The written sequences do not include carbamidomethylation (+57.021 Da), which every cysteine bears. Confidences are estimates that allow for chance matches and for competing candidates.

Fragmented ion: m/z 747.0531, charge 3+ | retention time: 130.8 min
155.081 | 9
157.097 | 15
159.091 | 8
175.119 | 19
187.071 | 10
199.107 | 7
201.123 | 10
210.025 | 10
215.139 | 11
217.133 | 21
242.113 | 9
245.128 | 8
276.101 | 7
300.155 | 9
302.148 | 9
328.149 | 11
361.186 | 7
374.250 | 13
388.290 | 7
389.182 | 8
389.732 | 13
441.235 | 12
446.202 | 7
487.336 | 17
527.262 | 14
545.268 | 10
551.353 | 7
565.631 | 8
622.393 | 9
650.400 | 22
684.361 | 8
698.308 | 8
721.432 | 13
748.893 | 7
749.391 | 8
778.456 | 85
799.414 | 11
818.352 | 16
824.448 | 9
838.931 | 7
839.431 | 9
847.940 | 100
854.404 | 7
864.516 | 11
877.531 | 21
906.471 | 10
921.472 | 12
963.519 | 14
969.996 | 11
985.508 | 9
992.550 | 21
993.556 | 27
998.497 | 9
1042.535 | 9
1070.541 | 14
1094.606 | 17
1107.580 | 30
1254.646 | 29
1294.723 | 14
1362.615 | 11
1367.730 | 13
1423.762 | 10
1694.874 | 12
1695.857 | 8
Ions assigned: 155.081 is GP internal, 157.097 is b2, 175.119 is y1, 199.107 is PT internal, 217.133 is PF-28 internal, 242.113 is SGP internal, 245.128 is PF internal, 302.148 is GPF internal, 328.149 is PTE internal, 374.250 is y3, 389.182 is SGPF internal, 389.732 is y7^2, 441.235 is PTEL internal, 487.336 is y4, 527.262 is b6-18, 545.268 is b6, 650.400 is y5, 684.361 is y12^2, 721.432 is y6, 748.893 is y13^2, 749.391 is y13^2+i, 778.456 is y7, 799.414 is y14^2, 838.931 is y15-18^2, 839.431 is y15-17^2, 847.940 is y15^2, 854.404 is b9-18, 877.531 is y8, 921.472 is y16^2, 969.996 is y17^2, 985.508 is b10, 992.550 is y9, 998.497 is y18^2, 1070.541 is y20^2, 1107.580 is y10, 1254.646 is y11, 1362.615 is b13, 1367.730 is y12, 1694.874 is y15
Best hit: VGSGPFPTELFDDVGAYLAKR
Est. probability: 99%
Theoretical neutral mass: 2238.1321 Da; Error: +2.4 ppm; Share of listed intensity explained: 71%; Bond coverage: 19 of 20; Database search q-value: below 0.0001; Protein match: Adenylosuccinate synthetase (purA, Q9HUM6); Location: 274-294; Organism: Pseudomonas aeruginosa; Order not fixed by the main ion series: A19-K20

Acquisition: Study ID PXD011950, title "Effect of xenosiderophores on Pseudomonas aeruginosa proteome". The material is from Pseudomonas aeruginosa PAO1. Sample conditions: strain: PAO1; material: cell lysate; medium: iron-starvation medium. Proteolysis: trypsin. The measurements were made on Q Exactive.